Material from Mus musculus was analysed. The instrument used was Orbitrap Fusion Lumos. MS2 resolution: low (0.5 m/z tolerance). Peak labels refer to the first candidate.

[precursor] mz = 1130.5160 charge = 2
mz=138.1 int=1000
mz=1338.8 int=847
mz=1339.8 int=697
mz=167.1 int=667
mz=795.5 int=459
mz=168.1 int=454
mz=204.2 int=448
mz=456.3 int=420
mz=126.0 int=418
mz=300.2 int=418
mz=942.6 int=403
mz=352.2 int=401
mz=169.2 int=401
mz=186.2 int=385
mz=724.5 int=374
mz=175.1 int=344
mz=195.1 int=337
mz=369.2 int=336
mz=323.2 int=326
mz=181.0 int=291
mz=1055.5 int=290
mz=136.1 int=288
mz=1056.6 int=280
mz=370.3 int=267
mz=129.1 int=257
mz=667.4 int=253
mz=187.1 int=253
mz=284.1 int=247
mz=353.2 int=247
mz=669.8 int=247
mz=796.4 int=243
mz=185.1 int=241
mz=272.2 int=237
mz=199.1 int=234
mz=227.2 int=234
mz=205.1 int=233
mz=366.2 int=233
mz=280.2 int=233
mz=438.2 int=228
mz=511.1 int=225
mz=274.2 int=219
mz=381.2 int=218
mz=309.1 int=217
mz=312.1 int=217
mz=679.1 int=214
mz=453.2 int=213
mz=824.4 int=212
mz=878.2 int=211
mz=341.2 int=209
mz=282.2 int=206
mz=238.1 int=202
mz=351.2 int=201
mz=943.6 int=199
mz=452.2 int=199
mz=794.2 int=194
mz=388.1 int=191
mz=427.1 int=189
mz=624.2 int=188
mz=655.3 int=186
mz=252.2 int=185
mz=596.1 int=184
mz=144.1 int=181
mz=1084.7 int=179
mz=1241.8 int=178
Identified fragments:
1338.8  y14
1339.8  y14 13C
795.5  y9
456.3  y4
942.6  y10
724.5  y8
175.1  y1
369.2  y3
1055.5  y11
667.4  y7
796.4  y9 13C
272.2  y2
280.2  b3-H3PO4
824.4  b9-H3PO4
351.2  b4-H3PO4 or y3-H2O
943.6  y10 13C
1241.8  y13
First choice: IS(+79.97)PAPSDSSPGELFAGGPGSPPR 75%; or ISPAPSDSS(+79.97)PGELFAGGPGSPPR 15%
The peaks do not settle the modification site.
Protein match: PH domain leucine-rich repeat-containing protein phosphatase 1 (Phlpp1, Q8CHE4)
Protein positions: 285-307
Species: Mus musculus